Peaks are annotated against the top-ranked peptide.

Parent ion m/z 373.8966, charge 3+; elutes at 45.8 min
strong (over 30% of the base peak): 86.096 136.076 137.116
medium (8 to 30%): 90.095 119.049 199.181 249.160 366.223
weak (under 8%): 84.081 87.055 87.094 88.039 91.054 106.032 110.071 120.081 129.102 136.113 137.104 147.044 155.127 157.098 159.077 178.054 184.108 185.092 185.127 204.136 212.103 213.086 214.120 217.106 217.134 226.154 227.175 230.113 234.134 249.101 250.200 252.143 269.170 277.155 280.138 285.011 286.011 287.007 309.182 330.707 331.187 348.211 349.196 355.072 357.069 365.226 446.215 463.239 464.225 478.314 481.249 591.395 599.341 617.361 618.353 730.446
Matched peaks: y1 +K(+8) 155.127, y2 +N 269.170, y3 +P 366.223, y4 +D 481.249, y5 +K(+8) 617.361, y5++ 309.182, y6 +L 730.446, b2 +YL 277.155, y1-H2O 137.116, y2-NH3 252.143, y3-H2O 348.211, y3-NH3 349.196, y4-H2O 463.239, y4-NH3 464.225, y5-H2O 599.341, a2 249.160, internal-PN-CO 184.108, internal-DP-CO 185.092, internal-LI-CO 199.181, internal-PN 212.103, internal-DP 213.086, internal-LI 227.175, internal-LK(+8) 250.200, internal-LK(+8)D 365.226, internal-ILK(+8)D 478.314, imm(L/I) 86.096, imm(N) 87.055, imm(D) 88.039, imm(Y) 136.076
Likeliest peptide: YLILK(+8)DPNK(+8) (99%)
PTMs: a heavy SILAC label on K5 and a heavy SILAC label on K9
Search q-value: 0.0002
Source protein: Eukaryotic translation initiation factor 3 subunit D (EIF3D, O15371)
Taxon: Homo sapiens

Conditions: Taxonomy: Homo sapiens. The sample: strain: HEK293; material: cells; extract: streptavidin pulldown; silac mix: light naive cells vs heavy SBP-tagged eIF4A1-expressing cells. Proteins were subjected to digestion with trypsin. The instrument in this experiment was Q Exactive.